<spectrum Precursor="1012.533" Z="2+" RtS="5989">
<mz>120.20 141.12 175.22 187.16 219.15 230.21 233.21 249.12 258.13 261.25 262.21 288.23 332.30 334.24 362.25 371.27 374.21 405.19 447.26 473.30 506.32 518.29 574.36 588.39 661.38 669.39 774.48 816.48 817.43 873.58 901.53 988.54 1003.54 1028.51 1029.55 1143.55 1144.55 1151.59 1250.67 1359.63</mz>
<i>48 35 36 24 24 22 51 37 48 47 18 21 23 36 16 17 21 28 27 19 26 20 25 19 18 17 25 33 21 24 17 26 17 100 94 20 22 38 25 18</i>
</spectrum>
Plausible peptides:
1) K[+57.0215]STAESIVYSALETLAQR: 0.65
2) KSTAE[+57.0215]SIVYSALETLAQR: 0.05
Localization is not certain.
Precursor neutral mass: 2023.051 Da
Fragment assignments, assuming the first: 1151.59 -> y10, 175.22 -> y1, 988.54 -> y9, 574.36 -> b5, 774.48 -> b7, 1250.67 -> y11, 873.58 -> b8, 374.21 -> y3 or b3, 588.39 -> y5, 661.38 -> b6, 1003.54 -> precursor-H2O++, 901.53 -> y8

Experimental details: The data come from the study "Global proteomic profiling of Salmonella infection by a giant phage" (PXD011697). Material from Salmonella phage SPN3US was analysed. Experimental condition: material: cells; medium: M9CA medium with glucose. The proteins underwent trypsin digestion. The data come from Orbitrap Fusion Lumos. Fragment masses are of low resolution, good to about 0.5 m/z.